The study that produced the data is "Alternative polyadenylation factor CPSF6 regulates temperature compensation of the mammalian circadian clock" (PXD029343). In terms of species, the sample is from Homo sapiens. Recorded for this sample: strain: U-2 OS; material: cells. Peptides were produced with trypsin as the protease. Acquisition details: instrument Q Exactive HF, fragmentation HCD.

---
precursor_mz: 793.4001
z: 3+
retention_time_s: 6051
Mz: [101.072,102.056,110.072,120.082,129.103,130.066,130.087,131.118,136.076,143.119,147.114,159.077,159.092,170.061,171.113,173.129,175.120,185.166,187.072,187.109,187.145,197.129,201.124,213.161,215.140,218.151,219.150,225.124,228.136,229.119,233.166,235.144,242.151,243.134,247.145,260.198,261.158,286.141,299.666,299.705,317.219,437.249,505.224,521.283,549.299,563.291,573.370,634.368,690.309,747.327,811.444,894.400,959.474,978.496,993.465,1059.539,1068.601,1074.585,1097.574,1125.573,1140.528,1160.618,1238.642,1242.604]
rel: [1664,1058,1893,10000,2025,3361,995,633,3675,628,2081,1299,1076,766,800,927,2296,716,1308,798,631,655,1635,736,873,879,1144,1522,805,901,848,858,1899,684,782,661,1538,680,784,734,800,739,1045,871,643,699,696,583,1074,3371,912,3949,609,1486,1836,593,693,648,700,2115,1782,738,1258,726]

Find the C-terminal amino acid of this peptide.
Lysine, i.e. K.

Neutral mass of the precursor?
Result 2377.178 Da; calc: (m/z − 1.00728) × 3.

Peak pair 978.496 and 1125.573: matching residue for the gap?
Observed 147.077, residue mass 147.068, matched to phenylalanine (F).

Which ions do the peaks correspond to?
mz,ion
101.072,immonium Q
102.056,immonium E
110.072,immonium H
120.082,immonium F
129.103,y1-18
130.087,y1-17
147.114,y1
159.077,int SA
173.129,int LS-28
185.166,int VL-28
187.072,int EG
201.124,int LS
213.161,int VL
219.150,int FV-28
228.136,b2
247.145,int FV
261.158,y2
505.224,y4
521.283,b5
563.291,b11^2+
634.368,b6
690.309,y6
747.327,y7
894.400,y8
978.496,b10
993.465,y9
1059.539,b20^2+
1097.574,a11
1125.573,b11
1140.528,y10
1238.642,b12

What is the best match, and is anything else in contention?
INHGVLSAEGFLFVFGGQDENK (secure, 99%)

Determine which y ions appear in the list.
y1, y2, y4, y6, y7, y8, y9 and y10.

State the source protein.
Gigaxonin (GAN, Q9H2C0), residues 317 to 338.

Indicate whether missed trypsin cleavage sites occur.
No site was missed.

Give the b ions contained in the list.
b2, b5, b6, b10, b11, b12 and b20.